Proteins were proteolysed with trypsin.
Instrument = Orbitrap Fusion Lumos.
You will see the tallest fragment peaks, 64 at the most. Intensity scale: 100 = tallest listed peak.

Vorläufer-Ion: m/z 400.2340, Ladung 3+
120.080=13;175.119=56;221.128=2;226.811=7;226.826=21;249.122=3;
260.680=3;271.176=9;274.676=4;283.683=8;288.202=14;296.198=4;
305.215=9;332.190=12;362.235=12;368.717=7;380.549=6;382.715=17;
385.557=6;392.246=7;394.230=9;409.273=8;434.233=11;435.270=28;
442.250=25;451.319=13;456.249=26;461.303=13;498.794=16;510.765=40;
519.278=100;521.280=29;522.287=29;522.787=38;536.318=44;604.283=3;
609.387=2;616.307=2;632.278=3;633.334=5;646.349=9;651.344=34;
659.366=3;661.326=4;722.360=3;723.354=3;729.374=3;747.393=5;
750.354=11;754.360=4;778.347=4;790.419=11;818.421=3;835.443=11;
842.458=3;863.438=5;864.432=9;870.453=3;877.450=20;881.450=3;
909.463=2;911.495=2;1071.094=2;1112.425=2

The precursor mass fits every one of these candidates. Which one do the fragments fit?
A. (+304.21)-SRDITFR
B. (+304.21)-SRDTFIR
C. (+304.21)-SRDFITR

The answer is B.

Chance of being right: 99%
Peak labels: 120.080: imm(F) | 175.119: y1 | 271.176: y2-17 | 274.676: b2^2 | 288.202: y2 | 305.215: tag ion | 332.190: b3^2 | 382.715: b4^2 | 392.246: b1 | 394.230: precursor-18^3 | 435.270: y3 | 456.249: b5^2 | 536.318: y4 | 633.334: y5-18 | 646.349: b3-17 | 651.344: y5 | 747.393: b4-17 | 790.419: y6-17 | 911.495: b5